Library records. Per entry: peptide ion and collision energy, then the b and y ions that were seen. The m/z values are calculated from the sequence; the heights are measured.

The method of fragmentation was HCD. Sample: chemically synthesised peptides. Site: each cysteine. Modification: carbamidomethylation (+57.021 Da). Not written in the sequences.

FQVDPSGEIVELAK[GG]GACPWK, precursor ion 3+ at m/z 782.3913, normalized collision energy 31
147.113(110) y1, 276.134(999) b2,
375.203(110) b3, 430.245(310) y3,
490.230(70) b4, 590.276(140) y4,
661.313(70) y5, 718.334(490) y6,
860.378(130) b8, 928.472(410) y16(2+),
960.472(300) y7, 973.463(80) b9,
985.986(70) y17(2+), 1031.509(300) y8,
1035.520(80) y18(2+), 1144.593(290) y9,
1273.636(350) y10, 1372.704(300) y11,
1485.788(70) y12

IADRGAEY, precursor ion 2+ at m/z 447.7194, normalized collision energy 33
182.081(310) y1, 185.128(70) b2,
456.257(30) b4, 513.278(30) b5,
584.315(170) b6, 595.283(100) y5,
710.310(410) y6, 713.358(360) b7,
781.348(999) y7

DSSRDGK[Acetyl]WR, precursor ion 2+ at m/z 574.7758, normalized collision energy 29
175.119(80) y1, 203.066(20) b2,
361.198(30) y2, 446.199(30) b4,
473.746(40) y7(2+), 517.262(999) y8(2+),
561.226(110) b5, 588.325(150) y4,
703.352(90) y5, 788.353(90) b7,
974.433(60) b8

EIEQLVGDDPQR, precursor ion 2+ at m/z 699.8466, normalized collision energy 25
243.134(80) b2, 372.177(50) b3,
400.230(210) y3, 500.235(130) b4,
514.262(50) y9(2+), 515.257(110) y4,
578.783(80) y10(2+), 613.319(240) b5,
630.284(90) y5, 687.306(999) y6,
712.388(170) b6, 769.409(20) b7,
786.374(649) y7, 884.436(20) b8,
899.458(260) y8, 999.463(20) b9,
1027.517(120) y9, 1156.559(100) y10

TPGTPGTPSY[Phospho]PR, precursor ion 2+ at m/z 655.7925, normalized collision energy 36
175.119(120) y1, 199.108(170) b2,
256.129(430) b3, 272.172(100) y2,
357.177(200) b4, 400.671(20) y6(2+),
477.708(150) y8(2+), 515.201(20) y3,
528.232(30) y9(2+), 602.233(40) y4,
605.269(20) y11(2+), 699.286(629) y5,
800.334(100) y6, 857.355(200) y7,
954.408(999) y8, 1112.477(80) y10